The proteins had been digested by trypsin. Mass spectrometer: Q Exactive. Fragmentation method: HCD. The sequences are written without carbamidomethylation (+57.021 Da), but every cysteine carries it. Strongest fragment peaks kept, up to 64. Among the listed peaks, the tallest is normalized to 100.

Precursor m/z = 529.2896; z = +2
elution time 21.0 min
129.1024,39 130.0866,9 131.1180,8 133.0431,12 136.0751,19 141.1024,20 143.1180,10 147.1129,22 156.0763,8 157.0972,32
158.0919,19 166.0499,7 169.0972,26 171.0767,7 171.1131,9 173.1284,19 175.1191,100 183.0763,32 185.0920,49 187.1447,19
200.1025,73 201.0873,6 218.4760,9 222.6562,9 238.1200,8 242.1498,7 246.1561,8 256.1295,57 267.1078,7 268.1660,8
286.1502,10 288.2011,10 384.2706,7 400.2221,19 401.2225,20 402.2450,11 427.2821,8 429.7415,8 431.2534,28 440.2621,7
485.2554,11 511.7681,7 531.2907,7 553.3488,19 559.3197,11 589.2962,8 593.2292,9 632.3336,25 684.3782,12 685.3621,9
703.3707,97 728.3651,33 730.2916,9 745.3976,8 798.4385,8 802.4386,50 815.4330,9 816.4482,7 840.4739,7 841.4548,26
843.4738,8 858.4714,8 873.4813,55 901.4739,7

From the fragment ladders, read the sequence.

The neutral mass is 1056.565 Da for the 2+ precursor at m/z 529.2896.

For the y series, read from the C-terminus and start from water plus a proton (19.018):
y1 175.1191: +156.1013 = R
y3 402.2450: +227.1259 = a gap that may be A + R, or L/I + N, or Q + V (this step gives no order)
y4 531.2907: +129.0457 = E
y5 632.3336: +101.0429 = T
y6 703.3707: +71.0371 = A
y7 802.4386: +99.0679 = V
y8 873.4813: +71.0427 = A
Last y -> MH+ (whole peptide): 184.09 = a gap that may be P + S (this step gives no order)

From the N-terminus, the b series, with one proton (1.007) as its origin:
b2 185.0920: +184.0847 = a gap that may be P + S (this step gives no order)
b3 256.1295: +71.0375 = A

These singly charged ions give only part of the sequence: <184.0847>AVATE<227.1259>R.

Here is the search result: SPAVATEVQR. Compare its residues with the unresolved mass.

SP weighs 184.085, for the gap of 184.0847.
VQ weighs 227.127, for the gap of 227.1259.
Its calculated mass is 1056.556 Da, and the precursor gives 1056.565.

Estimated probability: 0.90
Marked peaks: 141.1024 (internal PA-CO), 143.1180 (internal AV-CO), 157.0972 (a2), 158.0919 (y1-NH3), 169.0972 (internal PA), 171.1131 (internal AV), 175.1191 (y1), 185.0920 (b2), 238.1200 (b3-H2O), 242.1498 (internal AVA), 256.1295 (b3), 268.1660 (internal PAV), 286.1502 (y2-NH3), 402.2450 (y3), 531.2907 (y4), 632.3336 (y5), 685.3621 (y6-H2O), 703.3707 (y6), 802.4386 (y7), 873.4813 (y8)